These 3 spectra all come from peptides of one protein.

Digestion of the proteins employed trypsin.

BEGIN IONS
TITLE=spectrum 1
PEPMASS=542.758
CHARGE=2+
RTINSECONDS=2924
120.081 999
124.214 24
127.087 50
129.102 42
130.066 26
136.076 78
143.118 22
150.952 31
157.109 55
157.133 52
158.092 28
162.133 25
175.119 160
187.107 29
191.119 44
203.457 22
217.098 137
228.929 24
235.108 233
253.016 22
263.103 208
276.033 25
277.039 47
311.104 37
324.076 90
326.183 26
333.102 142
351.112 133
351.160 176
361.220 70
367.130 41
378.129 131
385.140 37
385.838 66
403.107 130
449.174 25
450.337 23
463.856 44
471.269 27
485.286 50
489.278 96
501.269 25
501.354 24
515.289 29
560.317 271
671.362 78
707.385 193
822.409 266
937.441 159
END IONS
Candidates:
1. FDDFAQSVR	confident, 99%
Fragment annotation: y1 at 175.119, y3 at 361.220, y4 at 489.278, y5 at 560.317, y6 at 707.385, y7 at 822.409, y8 at 937.441, b2 at 263.103, b3 at 378.129, y1-H2O at 157.109, y1-NH3 at 158.092, y4-H2O at 471.269, a2 at 235.108, internal SV at 187.107, imm F at 120.081

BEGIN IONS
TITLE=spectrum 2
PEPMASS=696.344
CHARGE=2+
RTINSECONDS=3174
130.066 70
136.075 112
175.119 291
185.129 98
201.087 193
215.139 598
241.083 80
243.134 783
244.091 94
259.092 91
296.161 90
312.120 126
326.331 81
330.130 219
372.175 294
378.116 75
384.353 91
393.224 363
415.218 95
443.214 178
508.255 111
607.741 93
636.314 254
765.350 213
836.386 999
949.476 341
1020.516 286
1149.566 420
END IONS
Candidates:
1. IEEAIAEQDFAR	confident, 99%
Fragment annotation: y1 at 175.119, y3 at 393.224, y4 at 508.255, y5 at 636.314, y6 at 765.350, y7 at 836.386, y8 at 949.476, y9 at 1020.516, y10 at 1149.566, b2 at 243.134, b3 at 372.175, b4 at 443.214, a2 at 215.139, a4 at 415.218, internal AI at 185.129, internal EA at 201.087, internal EE-H2O at 241.083, internal QD at 244.091, internal EE at 259.092, internal EEA-H2O at 312.120, internal EEA at 330.130

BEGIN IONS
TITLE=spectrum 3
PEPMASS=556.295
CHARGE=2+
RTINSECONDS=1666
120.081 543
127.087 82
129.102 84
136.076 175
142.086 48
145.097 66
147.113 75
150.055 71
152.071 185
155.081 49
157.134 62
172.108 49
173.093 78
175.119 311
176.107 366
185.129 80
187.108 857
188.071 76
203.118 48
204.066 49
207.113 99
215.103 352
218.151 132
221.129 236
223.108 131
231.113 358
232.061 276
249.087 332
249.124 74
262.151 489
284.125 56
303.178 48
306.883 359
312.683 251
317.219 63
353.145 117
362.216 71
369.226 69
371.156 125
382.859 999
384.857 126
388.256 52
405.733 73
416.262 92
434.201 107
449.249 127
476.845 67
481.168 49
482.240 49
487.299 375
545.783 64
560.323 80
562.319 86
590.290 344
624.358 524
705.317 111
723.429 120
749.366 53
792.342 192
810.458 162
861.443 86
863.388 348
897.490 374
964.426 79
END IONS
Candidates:
1. DVSSVHALQR	confident, 99%
Fragment annotation: y1 at 175.119, y2 at 303.178, y3 at 416.262, y4 at 487.299, y5 at 624.358, y5²⁺ at 312.683, y6 at 723.429, y6²⁺ at 362.216, y7 at 810.458, y7²⁺ at 405.733, y8 at 897.490, y8²⁺ at 449.249, b2 at 215.103, b3-H2O at 284.125, b4-H2O at 371.156, a2 at 187.108

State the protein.
Alpha-actinin 4 (PTSG_03130, F2U4B5, Salpingoeca rosetta).